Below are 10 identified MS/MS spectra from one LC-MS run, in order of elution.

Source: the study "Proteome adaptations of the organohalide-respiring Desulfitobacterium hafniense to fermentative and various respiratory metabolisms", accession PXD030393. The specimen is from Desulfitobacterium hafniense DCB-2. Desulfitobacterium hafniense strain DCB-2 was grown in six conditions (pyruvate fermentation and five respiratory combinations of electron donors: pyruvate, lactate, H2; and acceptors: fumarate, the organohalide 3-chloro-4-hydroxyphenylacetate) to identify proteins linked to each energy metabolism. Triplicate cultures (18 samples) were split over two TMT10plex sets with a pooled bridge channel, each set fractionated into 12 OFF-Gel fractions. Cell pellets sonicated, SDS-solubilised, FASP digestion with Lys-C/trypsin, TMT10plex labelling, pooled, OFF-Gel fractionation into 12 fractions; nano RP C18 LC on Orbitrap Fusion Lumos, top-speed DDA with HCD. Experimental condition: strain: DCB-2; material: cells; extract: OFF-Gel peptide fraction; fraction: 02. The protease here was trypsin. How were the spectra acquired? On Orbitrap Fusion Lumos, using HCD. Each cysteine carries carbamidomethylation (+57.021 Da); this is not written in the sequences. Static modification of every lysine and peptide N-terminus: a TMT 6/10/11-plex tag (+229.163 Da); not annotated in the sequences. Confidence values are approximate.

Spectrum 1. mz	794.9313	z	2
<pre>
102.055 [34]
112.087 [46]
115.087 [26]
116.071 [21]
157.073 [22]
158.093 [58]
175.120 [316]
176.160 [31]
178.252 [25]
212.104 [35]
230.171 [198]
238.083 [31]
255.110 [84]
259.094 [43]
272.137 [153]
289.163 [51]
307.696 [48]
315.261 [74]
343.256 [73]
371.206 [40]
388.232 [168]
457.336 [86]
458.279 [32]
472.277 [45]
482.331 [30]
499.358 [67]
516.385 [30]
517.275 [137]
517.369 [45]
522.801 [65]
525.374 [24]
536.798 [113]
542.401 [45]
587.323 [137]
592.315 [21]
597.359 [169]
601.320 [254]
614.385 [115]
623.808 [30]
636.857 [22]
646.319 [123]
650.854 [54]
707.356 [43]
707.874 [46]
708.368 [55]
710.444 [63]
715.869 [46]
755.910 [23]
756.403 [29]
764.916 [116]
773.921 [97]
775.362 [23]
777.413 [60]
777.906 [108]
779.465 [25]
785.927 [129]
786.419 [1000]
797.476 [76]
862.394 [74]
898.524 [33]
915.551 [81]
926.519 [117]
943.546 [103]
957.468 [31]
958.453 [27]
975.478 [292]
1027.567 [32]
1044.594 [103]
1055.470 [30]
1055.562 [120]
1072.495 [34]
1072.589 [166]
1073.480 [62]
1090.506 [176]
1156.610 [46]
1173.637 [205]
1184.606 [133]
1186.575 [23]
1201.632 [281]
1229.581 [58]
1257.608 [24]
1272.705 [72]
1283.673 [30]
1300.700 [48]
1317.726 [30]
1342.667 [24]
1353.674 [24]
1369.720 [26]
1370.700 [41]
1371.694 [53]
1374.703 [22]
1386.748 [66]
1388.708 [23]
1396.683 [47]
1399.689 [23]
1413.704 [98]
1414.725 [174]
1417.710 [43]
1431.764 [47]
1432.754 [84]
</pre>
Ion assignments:
| m/z | ion |
|---|---|
| 175.120 | y1 |
| 289.163 | y2 |
| 388.232 | y3 |
| 517.275 | y4 |
| 646.319 | y5 |
| 775.362 | y6 |
| 862.394 | y7 |
| 975.478 | y8 |
| 1090.506 | y9 |
| 623.808 | y10++ |
| 343.256 | b1 |
| 499.358 | b2 |
| 614.385 | b3 |
| 943.546 | b6 |
| 472.277 | b6++ |
| 1072.589 | b7 |
| 536.798 | b7++ |
| 1201.632 | b8 |
| 601.320 | b8++ |
| 1300.700 | b9 |
| 650.854 | b9++ |
| 707.874 | b10++ |
| 158.093 | y1-NH3 |
| 272.137 | y2-NH3 |
| 371.206 | y3-NH3 |
| 957.468 | y8-H2O |
| 958.453 | y8-NH3 |
| 1072.495 | y9-H2O |
| 1073.480 | y9-NH3 |
| 1229.581 | y10-NH3 |
| 482.331 | b2-NH3 |
| 597.359 | b3-NH3 |
| 710.444 | b4-NH3 |
| 797.476 | b5-NH3 |
| 926.519 | b6-NH3 |
| 1055.562 | b7-NH3 |
| 1184.606 | b8-NH3 |
| 592.315 | b8-H2O++ |
| 1283.673 | b9-NH3 |
| 315.261 | a1 |
| 915.551 | a6 |
| 1044.594 | a7 |
| 1173.637 | a8 |
| 1272.705 | a9 |
| 785.927 | p-H2O++ |
| 786.419 | p-NH3++ |
| 259.094 | int(EE) |
| 102.055 | imm E |
| 112.087 | imm R-NH3 |
| 230.171 | intact tag |
Suggested sequence: IRDLSEEEVNR
Est. probability: 99%
Next best: nothing close
Intensity explained: 71%
Protein match: Small ribosomal subunit protein uS13 (rpsM, B8G1Z1)
Precursor neutral mass: 1587.848 Da
Order not fixed by the main ion series: none

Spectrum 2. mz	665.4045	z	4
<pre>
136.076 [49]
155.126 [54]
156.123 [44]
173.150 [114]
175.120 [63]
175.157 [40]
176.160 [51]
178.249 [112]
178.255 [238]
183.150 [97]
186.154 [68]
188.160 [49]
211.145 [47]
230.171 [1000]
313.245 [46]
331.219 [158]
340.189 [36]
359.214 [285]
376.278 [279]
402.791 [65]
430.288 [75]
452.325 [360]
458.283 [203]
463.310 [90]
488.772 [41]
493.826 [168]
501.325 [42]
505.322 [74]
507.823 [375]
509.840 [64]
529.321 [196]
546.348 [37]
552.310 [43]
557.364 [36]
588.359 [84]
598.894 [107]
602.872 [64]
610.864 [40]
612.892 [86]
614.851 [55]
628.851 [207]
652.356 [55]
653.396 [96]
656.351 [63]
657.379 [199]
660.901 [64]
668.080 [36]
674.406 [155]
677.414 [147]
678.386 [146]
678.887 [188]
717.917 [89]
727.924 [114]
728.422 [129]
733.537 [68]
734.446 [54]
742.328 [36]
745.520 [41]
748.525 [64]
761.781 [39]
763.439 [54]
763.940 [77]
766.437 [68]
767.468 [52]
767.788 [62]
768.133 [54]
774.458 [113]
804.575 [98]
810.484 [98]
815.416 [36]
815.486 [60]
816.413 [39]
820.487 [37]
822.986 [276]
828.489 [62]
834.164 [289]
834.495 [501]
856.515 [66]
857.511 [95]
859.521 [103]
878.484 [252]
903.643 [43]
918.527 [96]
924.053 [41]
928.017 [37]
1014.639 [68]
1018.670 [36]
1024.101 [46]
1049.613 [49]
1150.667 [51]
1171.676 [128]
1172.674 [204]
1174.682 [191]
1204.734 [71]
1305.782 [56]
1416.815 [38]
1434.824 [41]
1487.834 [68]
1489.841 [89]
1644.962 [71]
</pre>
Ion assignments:
| m/z | ion |
|---|---|
| 376.278 | y1 |
| 733.537 | y2 |
| 804.575 | y3 |
| 402.791 | y3++ |
| 903.643 | y4 |
| 452.325 | y4++ |
| 1018.670 | y5 |
| 509.840 | y5++ |
| 1204.734 | y7 |
| 602.872 | y7++ |
| 1305.782 | y8 |
| 653.396 | y8++ |
| 1434.824 | y9 |
| 717.917 | y9++ |
| 774.458 | y10++ |
| 1644.962 | y11 |
| 822.986 | y11++ |
| 668.080 | y12+++ |
| 734.446 | y14+++ |
| 767.468 | y15+++ |
| 359.214 | b1 |
| 458.283 | b2 |
| 529.321 | b3 |
| 657.379 | b4 |
| 1014.639 | b5 |
| 507.823 | b5++ |
| 612.892 | b7++ |
| 677.414 | b8++ |
| 878.484 | b12++ |
| 928.017 | b13++ |
| 761.781 | b15+++ |
| 1416.815 | y9-H2O |
| 331.219 | a1 |
| 430.288 | a2 |
| 501.325 | a3 |
| 660.901 | p-H2O++++ |
| 340.189 | int(PIE) |
| 557.364 | int(AQK) |
| 230.171 | intact tag |
Suggested sequence: EVAQKPIETGEDVAKK
Est. probability: 99%
Next best: nothing close
Intensity explained: 49%
Protein match: Uncharacterized protein (Dhaf_1039, B8FZM5)
Precursor neutral mass: 2657.589 Da
Order not fixed by the main ion series: G10-E11

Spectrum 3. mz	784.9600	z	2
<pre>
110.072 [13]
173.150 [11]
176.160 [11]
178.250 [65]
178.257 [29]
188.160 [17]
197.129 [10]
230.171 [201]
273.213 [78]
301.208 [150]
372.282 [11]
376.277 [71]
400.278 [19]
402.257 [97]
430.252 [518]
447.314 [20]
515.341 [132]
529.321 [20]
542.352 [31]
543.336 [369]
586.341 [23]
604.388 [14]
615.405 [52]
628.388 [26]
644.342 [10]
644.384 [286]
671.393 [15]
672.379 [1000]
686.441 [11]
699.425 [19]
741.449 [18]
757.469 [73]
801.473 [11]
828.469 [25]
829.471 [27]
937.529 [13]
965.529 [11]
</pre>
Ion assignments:
| m/z | ion |
|---|---|
| 376.277 | y1 |
| 604.388 | y3 |
| 741.449 | y4 |
| 301.208 | b1 |
| 400.278 | b2 |
| 529.321 | b3 |
| 586.341 | b4 |
| 699.425 | b5 |
| 828.469 | b6 |
| 965.529 | b7 |
| 273.213 | a1 |
| 372.282 | a2 |
| 937.529 | a7 |
| 110.072 | imm H |
| 230.171 | intact tag |
Suggested sequence: AVEGLEHLDK
Est. probability: 90%
Next best: nothing close
Intensity explained: 20%
Protein match: UvrABC system protein A (uvrA, B8FYX7)
Precursor neutral mass: 1567.905 Da
Order not fixed by the main ion series: L8-D9

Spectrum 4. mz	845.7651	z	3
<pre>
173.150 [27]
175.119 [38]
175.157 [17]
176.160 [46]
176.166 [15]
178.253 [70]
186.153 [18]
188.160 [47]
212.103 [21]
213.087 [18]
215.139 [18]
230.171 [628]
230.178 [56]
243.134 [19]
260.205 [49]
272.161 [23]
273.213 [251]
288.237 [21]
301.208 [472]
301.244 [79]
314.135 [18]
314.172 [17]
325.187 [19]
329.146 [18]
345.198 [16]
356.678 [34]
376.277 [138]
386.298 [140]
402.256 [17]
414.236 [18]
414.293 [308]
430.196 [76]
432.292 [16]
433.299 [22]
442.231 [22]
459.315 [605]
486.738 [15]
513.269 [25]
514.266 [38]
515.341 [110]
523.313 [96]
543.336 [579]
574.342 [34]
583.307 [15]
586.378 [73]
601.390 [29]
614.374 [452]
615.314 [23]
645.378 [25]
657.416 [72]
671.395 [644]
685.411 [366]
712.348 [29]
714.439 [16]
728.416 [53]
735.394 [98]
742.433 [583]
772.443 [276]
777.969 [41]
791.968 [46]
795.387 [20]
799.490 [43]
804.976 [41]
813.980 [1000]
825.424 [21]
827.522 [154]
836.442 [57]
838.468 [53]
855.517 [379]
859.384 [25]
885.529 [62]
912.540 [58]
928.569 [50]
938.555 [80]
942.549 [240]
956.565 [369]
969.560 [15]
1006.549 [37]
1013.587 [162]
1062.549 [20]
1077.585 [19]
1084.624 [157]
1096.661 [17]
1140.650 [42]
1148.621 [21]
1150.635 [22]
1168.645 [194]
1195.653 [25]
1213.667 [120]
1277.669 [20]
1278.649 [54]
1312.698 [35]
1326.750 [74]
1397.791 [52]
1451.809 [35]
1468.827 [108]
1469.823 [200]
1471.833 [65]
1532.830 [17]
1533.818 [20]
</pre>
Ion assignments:
| m/z | ion |
|---|---|
| 175.119 | y1 |
| 825.424 | y7 |
| 1278.649 | y11 |
| 583.307 | b3 |
| 712.348 | b4 |
| 356.678 | b4++ |
| 859.384 | b5 |
| 430.196 | b5++ |
| 486.738 | b6++ |
| 795.387 | b5-CH4SO |
| 230.171 | intact tag |
Suggested sequence: HSEEM[+15.9949]LATIPNLEGEEVVHR
Est. probability: 90%
Next best: nothing close
Intensity explained: 8%
Protein match: Glutamate 5-kinase (proB, Q24XR7)
Precursor neutral mass: 2534.273 Da
Order not fixed by the main ion series: H1-E3, A7-I9, P10-E13, G14-H19
Another precursor seems to contribute: AIEAAGITPDM[+15.9949]K [z=2] - y1 376.277, b2 414.293, y2 523.313, b3 543.336, b4 614.374, b5 685.411, y4 735.394, b6 742.433, y5 836.442, b7 855.517, b8 956.565, y7 1006.549, y8 1077.585, y9 1148.621, b10 1168.645, y10 1277.669

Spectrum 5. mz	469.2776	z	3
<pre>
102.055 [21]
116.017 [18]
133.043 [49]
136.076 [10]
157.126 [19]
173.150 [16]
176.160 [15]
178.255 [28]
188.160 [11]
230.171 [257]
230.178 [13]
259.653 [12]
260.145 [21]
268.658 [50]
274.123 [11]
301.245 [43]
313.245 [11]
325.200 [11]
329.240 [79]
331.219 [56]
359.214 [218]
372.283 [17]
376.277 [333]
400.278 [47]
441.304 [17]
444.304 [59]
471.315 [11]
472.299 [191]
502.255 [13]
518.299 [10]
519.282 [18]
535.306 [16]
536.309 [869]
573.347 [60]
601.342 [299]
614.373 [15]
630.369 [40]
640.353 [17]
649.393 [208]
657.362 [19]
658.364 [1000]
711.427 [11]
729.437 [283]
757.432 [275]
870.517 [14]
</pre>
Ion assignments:
| m/z | ion |
|---|---|
| 376.277 | y1 |
| 536.309 | y2 |
| 268.658 | y2++ |
| 649.393 | y3 |
| 325.200 | y3++ |
| 359.214 | b1 |
| 472.299 | b2 |
| 601.342 | b3 |
| 658.364 | b4 |
| 757.432 | b5 |
| 870.517 | b6 |
| 518.299 | y2-H2O |
| 519.282 | y2-NH3 |
| 260.145 | y2-NH3++ |
| 640.353 | b4-H2O |
| 331.219 | a1 |
| 444.304 | a2 |
| 573.347 | a3 |
| 630.369 | a4 |
| 729.437 | a5 |
| 274.123 | int(IC) |
| 102.055 | imm E |
| 133.043 | imm C(cam) |
| 230.171 | intact tag |
Suggested sequence: ELEGVICK
Est. probability: 99%
Next best: nothing close
Intensity explained: 91%
Protein match: Isoleucine--tRNA ligase (ileS, B8FT35)
Precursor neutral mass: 1404.811 Da
Order not fixed by the main ion series: none

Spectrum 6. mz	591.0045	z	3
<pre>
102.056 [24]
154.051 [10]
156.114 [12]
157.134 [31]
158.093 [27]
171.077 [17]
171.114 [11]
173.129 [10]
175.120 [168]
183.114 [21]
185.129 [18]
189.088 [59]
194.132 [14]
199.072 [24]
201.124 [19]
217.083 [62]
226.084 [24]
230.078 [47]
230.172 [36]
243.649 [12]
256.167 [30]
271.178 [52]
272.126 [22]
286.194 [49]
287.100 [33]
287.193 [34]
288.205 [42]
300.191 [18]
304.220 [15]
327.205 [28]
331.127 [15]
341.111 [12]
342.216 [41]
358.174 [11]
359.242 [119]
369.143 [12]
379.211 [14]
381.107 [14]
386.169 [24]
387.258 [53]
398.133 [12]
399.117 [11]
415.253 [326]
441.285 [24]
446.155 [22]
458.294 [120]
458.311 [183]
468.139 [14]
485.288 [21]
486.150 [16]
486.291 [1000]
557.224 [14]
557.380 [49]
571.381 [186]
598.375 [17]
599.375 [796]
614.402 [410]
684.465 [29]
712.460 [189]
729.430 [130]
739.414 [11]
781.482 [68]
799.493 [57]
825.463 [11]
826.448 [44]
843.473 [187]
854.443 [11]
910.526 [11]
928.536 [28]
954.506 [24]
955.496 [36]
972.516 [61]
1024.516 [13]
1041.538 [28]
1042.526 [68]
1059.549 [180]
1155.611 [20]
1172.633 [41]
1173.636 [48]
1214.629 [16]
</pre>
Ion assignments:
| m/z | ion |
|---|---|
| 175.120 | y1 |
| 288.205 | y2 |
| 359.242 | y3 |
| 458.311 | y4 |
| 557.380 | y5 |
| 614.402 | y6 |
| 729.430 | y7 |
| 843.473 | y8 |
| 972.516 | y9 |
| 1059.549 | y10 |
| 1172.633 | y11 |
| 287.193 | b1 |
| 415.253 | b2 |
| 486.291 | b3 |
| 599.375 | b4 |
| 712.460 | b5 |
| 799.493 | b6 |
| 928.536 | b7 |
| 1214.629 | b10 |
| 158.093 | y1-NH3 |
| 271.178 | y2-NH3 |
| 342.216 | y3-NH3 |
| 441.285 | y4-NH3 |
| 825.463 | y8-H2O |
| 826.448 | y8-NH3 |
| 954.506 | y9-H2O |
| 955.496 | y9-NH3 |
| 1041.538 | y10-H2O |
| 1042.526 | y10-NH3 |
| 1155.611 | y11-NH3 |
| 781.482 | b6-H2O |
| 910.526 | b7-H2O |
| 387.258 | a2 |
| 458.294 | a3 |
| 571.381 | a4 |
| 684.465 | a5 |
| 157.134 | int(AI-CO) |
| 171.114 | int(VA) |
| 173.129 | int(IS-CO) |
| 183.114 | int(IS-H2O) |
| 185.129 | int(AI) |
| 189.088 | int(SE-CO) |
| 199.072 | int(SE-H2O) |
| 201.124 | int(IS) |
| 217.083 | int(SE) |
| 230.078 | int(ND) |
| 256.167 | int(GVV) |
| 272.126 | int(DGV) |
| 287.100 | int(NDG) |
| 327.205 | int(GVVA) |
| 331.127 | int(SEN) |
| 386.169 | int(NDGV) |
| 446.155 | int(SEND) |
| 102.056 | imm E |
| 230.172 | intact tag |
| 1173.636 | y11 M+1 |
Suggested sequence: GQAIISENDGVVAIR
Est. probability: 99%
Next best: nothing close
Intensity explained: 94%
Protein match: DNA-directed RNA polymerase subunit beta' (rpoC, Q250N9)
Precursor neutral mass: 1769.992 Da
Order not fixed by the main ion series: none

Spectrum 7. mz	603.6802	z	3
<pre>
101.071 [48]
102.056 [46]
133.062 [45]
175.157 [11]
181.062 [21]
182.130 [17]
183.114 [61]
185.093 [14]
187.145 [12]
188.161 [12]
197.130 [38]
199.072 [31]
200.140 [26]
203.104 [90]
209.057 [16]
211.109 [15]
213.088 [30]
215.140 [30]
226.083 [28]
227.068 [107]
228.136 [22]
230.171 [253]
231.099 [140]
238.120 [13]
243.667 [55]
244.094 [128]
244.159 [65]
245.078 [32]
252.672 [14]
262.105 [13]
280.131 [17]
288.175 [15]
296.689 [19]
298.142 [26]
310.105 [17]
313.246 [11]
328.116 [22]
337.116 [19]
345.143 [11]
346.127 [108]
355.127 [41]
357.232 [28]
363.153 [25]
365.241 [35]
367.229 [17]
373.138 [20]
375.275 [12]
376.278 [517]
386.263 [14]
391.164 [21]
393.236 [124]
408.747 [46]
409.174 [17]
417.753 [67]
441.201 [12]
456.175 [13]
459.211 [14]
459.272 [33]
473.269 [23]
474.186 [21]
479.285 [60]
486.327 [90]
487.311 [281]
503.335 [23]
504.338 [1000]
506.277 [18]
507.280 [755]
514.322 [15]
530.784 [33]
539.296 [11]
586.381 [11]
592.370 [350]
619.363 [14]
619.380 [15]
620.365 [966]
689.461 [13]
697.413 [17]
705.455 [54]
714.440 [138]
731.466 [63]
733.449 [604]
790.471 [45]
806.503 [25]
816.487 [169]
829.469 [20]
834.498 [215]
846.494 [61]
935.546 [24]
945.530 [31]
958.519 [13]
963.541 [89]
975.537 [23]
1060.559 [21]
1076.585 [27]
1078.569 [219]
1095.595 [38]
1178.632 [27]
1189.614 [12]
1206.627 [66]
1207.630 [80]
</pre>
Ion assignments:
| m/z | ion |
|---|---|
| 376.278 | y1 |
| 504.338 | y2 |
| 252.672 | y2++ |
| 731.466 | y4 |
| 846.494 | y5 |
| 975.537 | y6 |
| 1076.585 | y7 |
| 393.236 | b1 |
| 507.280 | b2 |
| 620.365 | b3 |
| 733.449 | b4 |
| 834.498 | b5 |
| 963.541 | b6 |
| 1078.569 | b7 |
| 1206.627 | b8 |
| 486.327 | y2-H2O |
| 487.311 | y2-NH3 |
| 244.159 | y2-NH3++ |
| 586.381 | y3-NH3 |
| 714.440 | y4-NH3 |
| 829.469 | y5-NH3 |
| 958.519 | y6-NH3 |
| 816.487 | b5-H2O |
| 945.530 | b6-H2O |
| 1060.559 | b7-H2O |
| 365.241 | a1 |
| 479.285 | a2 |
| 592.370 | a3 |
| 705.455 | a4 |
| 806.503 | a5 |
| 935.546 | a6 |
| 1178.632 | a8 |
| 187.145 | int(LT-CO) |
| 197.130 | int(LT-H2O) |
| 200.140 | int(NI-CO) |
| 203.104 | int(TE-CO) |
| 213.088 | int(TE-H2O) |
| 215.140 | int(LT) |
| 227.068 | int(ED-H2O) |
| 228.136 | int(NI) |
| 231.099 | int(TE) |
| 244.094 | int(DQ) |
| 245.078 | int(ED) |
| 328.116 | int(TED-H2O) |
| 346.127 | int(TED) |
| 355.127 | int(EDQ-H2O) |
| 373.138 | int(EDQ) |
| 459.211 | int(LTED) |
| 474.186 | int(TEDQ) |
| 101.071 | imm Q |
| 102.056 | imm E |
| 230.171 | intact tag |
| 1207.630 | b8 M+1 |
Suggested sequence: YNILTEDQVQK
Est. probability: 99%
Next best: nothing close
Intensity explained: 87%
Protein match: Glycine betaine methyltransferase (mtgB, Q24SP7)
Precursor neutral mass: 1808.019 Da
Order not fixed by the main ion series: none

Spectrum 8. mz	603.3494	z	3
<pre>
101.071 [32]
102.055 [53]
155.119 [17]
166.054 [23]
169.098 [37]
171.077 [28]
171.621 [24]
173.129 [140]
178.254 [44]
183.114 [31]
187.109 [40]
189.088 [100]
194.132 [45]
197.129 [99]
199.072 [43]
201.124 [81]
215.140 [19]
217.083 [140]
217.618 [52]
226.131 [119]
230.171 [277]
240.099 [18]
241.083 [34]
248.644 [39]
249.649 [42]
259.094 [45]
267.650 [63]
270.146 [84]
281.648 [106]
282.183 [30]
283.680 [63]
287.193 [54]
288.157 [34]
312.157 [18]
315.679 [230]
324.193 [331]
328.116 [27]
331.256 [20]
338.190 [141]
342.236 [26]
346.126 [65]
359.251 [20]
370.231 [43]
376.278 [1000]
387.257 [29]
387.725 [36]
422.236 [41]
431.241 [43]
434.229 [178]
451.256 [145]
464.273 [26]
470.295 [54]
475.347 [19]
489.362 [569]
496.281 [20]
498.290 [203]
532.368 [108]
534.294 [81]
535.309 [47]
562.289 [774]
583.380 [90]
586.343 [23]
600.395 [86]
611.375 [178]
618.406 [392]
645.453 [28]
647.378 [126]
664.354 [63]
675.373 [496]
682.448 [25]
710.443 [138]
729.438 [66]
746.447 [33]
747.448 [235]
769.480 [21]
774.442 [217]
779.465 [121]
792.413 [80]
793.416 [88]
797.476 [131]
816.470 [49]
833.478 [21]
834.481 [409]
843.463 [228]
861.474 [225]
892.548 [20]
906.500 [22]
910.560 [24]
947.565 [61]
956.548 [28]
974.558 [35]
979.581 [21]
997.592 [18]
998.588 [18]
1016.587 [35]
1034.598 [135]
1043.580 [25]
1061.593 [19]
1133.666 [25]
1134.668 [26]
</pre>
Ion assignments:
| m/z | ion |
|---|---|
| 376.278 | y1 |
| 489.362 | y2 |
| 618.406 | y3 |
| 747.448 | y4 |
| 834.481 | y5 |
| 947.565 | y6 |
| 1034.598 | y7 |
| 1133.666 | y8 |
| 287.193 | b1 |
| 434.229 | b2 |
| 562.289 | b3 |
| 675.373 | b4 |
| 774.442 | b5 |
| 861.474 | b6 |
| 974.558 | b7 |
| 1061.593 | b8 |
| 359.251 | y1-NH3 |
| 600.395 | y3-H2O |
| 729.438 | y4-H2O |
| 816.470 | y5-H2O |
| 1016.587 | y7-H2O |
| 370.231 | b2-CH4SO |
| 498.290 | b3-CH4SO |
| 611.375 | b4-CH4SO |
| 710.443 | b5-CH4SO |
| 797.476 | b6-CH4SO |
| 843.463 | b6-H2O |
| 910.560 | b7-CH4SO |
| 956.548 | b7-H2O |
| 997.592 | b8-CH4SO |
| 1043.580 | b8-H2O |
| 534.294 | a3 |
| 647.378 | a4 |
| 746.447 | a5 |
| 833.478 | a6 |
| 169.098 | int(VS-H2O) |
| 173.129 | int(SL-CO) |
| 183.114 | int(SL-H2O) |
| 187.109 | int(VS) |
| 189.088 | int(SE-CO) |
| 199.072 | int(SE-H2O) |
| 201.124 | int(SL) |
| 217.083 | int(SE) |
| 241.083 | int(EE-H2O) |
| 259.094 | int(EE) |
| 270.146 | int(SLS-H2O) |
| 288.157 | int(SLS) |
| 328.116 | int(SEE-H2O) |
| 346.126 | int(SEE) |
| 101.071 | imm Q |
| 102.055 | imm E |
| 230.171 | intact tag |
| 998.588 | b8-CH4SO M+1 |
| 1134.668 | y8 M+1 |
Suggested sequence: GM[+15.9949]QIVSLSEEIK
Est. probability: 99%
Next best: nothing close
Intensity explained: 73%
Protein match: RNA polymerase, sigma-24 subunit, ECF subfamily (Dhaf_2838, B8FXE3)
Precursor neutral mass: 1807.026 Da
Order not fixed by the main ion series: none

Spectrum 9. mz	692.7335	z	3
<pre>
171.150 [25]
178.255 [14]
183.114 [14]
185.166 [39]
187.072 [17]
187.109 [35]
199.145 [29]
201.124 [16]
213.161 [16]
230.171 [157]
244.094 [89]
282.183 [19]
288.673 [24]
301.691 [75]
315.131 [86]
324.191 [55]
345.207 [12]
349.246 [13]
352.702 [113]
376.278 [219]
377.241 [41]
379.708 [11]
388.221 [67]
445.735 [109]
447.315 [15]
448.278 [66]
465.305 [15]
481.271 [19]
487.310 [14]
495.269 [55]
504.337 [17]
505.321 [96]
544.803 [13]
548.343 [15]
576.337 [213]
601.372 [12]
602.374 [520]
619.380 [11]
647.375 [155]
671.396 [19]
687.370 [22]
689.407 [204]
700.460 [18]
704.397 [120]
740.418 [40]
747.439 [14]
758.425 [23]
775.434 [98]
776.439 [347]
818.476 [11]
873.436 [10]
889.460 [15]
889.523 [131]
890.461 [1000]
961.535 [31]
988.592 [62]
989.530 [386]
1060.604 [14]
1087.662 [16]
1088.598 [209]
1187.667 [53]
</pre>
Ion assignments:
| m/z | ion |
|---|---|
| 376.278 | y1 |
| 505.321 | y2 |
| 602.374 | y3 |
| 301.691 | y3++ |
| 689.407 | y4 |
| 345.207 | y4++ |
| 776.439 | y5 |
| 889.523 | y6 |
| 988.592 | y7 |
| 1087.662 | y8 |
| 377.241 | b1 |
| 448.278 | b2 |
| 576.337 | b3 |
| 647.375 | b4 |
| 704.397 | b5 |
| 775.434 | b6 |
| 890.461 | b7 |
| 989.530 | b8 |
| 1088.598 | b9 |
| 1187.667 | b10 |
| 487.310 | y2-H2O |
| 671.396 | y4-H2O |
| 758.425 | y5-H2O |
| 687.370 | b5-NH3 |
| 873.436 | b7-NH3 |
| 349.246 | a1 |
| 548.343 | a3 |
| 619.380 | a4 |
| 747.439 | a6 |
| 961.535 | a8 |
| 1060.604 | a9 |
| 171.150 | int(VV-CO) |
| 183.114 | int(IS-H2O) |
| 185.166 | int(VI-CO) |
| 187.072 | int(AD) |
| 199.145 | int(VV) |
| 201.124 | int(IS) |
| 213.161 | int(VI) |
| 244.094 | int(GAD) |
| 315.131 | int(AGAD) |
| 230.171 | intact tag |
Suggested sequence: FAQAGADVVVISSPEK
Est. probability: 99%
Next best: nothing close
Intensity explained: 87%
Protein match: Molybdopterin-guanine dinucleotide biosynthesis protein B (Dhaf_4097, B8FTL4)
Precursor neutral mass: 2075.179 Da
Order not fixed by the main ion series: none

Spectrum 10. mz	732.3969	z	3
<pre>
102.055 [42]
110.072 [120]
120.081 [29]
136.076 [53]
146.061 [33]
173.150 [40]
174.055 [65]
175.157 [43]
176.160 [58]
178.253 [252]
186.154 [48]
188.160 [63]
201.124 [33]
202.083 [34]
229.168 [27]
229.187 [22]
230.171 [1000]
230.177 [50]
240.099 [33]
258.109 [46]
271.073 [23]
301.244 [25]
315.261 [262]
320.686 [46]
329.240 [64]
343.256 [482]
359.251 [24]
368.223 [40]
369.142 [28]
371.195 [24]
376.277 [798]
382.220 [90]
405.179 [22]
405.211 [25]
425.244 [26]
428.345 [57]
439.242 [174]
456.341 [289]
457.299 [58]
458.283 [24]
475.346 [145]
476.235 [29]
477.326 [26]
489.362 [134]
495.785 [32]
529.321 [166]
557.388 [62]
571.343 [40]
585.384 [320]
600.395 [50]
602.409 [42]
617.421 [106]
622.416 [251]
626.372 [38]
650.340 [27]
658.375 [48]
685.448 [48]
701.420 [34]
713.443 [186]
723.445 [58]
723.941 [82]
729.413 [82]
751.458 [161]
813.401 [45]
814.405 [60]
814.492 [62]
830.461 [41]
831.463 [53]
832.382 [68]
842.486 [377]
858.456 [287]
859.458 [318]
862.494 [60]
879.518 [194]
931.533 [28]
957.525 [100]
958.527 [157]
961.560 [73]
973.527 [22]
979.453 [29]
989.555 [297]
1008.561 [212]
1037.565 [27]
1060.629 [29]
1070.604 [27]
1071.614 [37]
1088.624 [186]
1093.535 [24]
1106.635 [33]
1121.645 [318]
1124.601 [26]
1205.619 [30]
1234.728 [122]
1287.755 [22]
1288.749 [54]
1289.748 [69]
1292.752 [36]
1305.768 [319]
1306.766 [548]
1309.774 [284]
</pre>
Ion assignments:
| m/z | ion |
|---|---|
| 405.211 | y3 |
| 832.382 | y7 |
| 979.453 | y8 |
| 1205.619 | y10 |
| 458.283 | b2 |
| 529.321 | b3 |
| 626.372 | b4 |
| 382.220 | b5++ |
| 439.242 | b6++ |
| 495.785 | b7++ |
| 859.458 | b6-H2O |
| 973.527 | b7-NH3 |
| 102.055 | imm E |
| 110.072 | imm H |
| 120.081 | imm F |
| 230.171 | intact tag |
Suggested sequence: DLAPHNILLFPQSDETR
Est. probability: 85%
Next best: nothing close
Intensity explained: 19%
Protein match: Serine/threonine protein kinase (Dhaf_2036, B8FRF8)
Precursor neutral mass: 2194.169 Da
Order not fixed by the main ion series: D1-L2, P11-D14, E15-R17